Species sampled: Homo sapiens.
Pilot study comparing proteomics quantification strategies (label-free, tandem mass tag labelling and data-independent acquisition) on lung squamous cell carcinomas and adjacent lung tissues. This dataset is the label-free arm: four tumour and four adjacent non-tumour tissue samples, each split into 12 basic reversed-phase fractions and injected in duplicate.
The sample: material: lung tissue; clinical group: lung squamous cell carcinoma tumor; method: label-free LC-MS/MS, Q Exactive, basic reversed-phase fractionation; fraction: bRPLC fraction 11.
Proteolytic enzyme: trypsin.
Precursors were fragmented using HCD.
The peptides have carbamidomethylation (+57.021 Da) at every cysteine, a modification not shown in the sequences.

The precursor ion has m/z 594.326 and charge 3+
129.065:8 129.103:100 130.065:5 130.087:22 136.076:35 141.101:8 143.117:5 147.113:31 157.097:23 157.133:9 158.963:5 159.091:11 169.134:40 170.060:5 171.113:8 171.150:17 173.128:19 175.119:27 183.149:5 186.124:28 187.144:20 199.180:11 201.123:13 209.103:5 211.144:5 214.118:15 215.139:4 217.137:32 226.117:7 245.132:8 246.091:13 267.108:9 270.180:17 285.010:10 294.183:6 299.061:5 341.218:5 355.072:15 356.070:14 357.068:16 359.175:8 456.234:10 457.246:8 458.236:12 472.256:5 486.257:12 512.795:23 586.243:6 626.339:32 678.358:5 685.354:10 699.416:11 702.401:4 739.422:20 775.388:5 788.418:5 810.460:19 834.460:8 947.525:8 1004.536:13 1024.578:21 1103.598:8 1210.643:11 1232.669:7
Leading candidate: (+43.01)-IIAAHEVGHALGLGHSR (99%)
Formula: C77H125N27O22
Calculated mass: 1779.9492 Da
Intensity explained: 35%
Observed mass: 1779.956 Da
Residues whose order the peaks leave open: G12-L13, G14-S16
Assigned peaks:
- 129.103: a1
- 157.097: b1
- 175.119: y1
- 270.180: b2
- 341.218: b3
- 456.234: y4
- 486.257: b9++
- 626.339: y6
- 678.358: b6
- 685.354: y13++
- 739.422: y7
- 810.460: y8
- 834.460: b8
- 947.525: y9
- 1004.536: y10
- 1103.598: y11
- 1232.669: y12